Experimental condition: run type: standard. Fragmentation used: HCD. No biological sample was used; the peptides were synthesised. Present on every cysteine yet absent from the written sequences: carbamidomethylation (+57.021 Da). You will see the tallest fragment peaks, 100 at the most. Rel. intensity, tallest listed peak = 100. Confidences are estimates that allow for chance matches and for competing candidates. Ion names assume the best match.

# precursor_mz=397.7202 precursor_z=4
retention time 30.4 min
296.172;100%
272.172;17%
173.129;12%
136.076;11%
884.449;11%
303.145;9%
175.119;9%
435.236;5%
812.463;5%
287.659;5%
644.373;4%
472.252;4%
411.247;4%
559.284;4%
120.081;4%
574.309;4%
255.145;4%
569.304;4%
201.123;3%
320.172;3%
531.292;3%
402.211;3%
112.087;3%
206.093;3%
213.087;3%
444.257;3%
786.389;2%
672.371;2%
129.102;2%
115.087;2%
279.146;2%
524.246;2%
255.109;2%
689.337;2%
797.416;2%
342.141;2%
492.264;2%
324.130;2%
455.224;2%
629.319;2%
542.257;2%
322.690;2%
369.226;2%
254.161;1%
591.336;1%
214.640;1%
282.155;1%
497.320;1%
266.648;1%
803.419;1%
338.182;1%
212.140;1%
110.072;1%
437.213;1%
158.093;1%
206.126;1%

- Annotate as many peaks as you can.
  112.09 = imm(R-NH3); 136.08 = imm(Y); 158.09 = y(1)-NH3; 173.13 = a(2); 175.12 = y(1); 201.12 = b(2); 206.13 = y(3)-NH3^2; 213.09 = PD internal; 214.64 = y(3)^2; 254.16 = y(2)-H2O; 255.15 = y(2)-NH3; 272.17 = y(2); 287.66 = y(4)-NH3^2; 296.17 = y(4)^2; 320.17 = YR internal; 402.21 = y(6)^2; 411.25 = y(3)-NH3; 472.25 = SLDR internal; 492.26 = y(12)^3; 574.31 = y(4)-NH3; 591.34 = y(4); 629.32 = y(10)-NH3^2; 644.37 = a(6); 672.37 = b(6); 689.34 = y(5)-NH3; 786.39 = y(6)-NH3; 803.42 = y(6)

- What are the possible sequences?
  1. ISLDRSIPDYRPR - 99%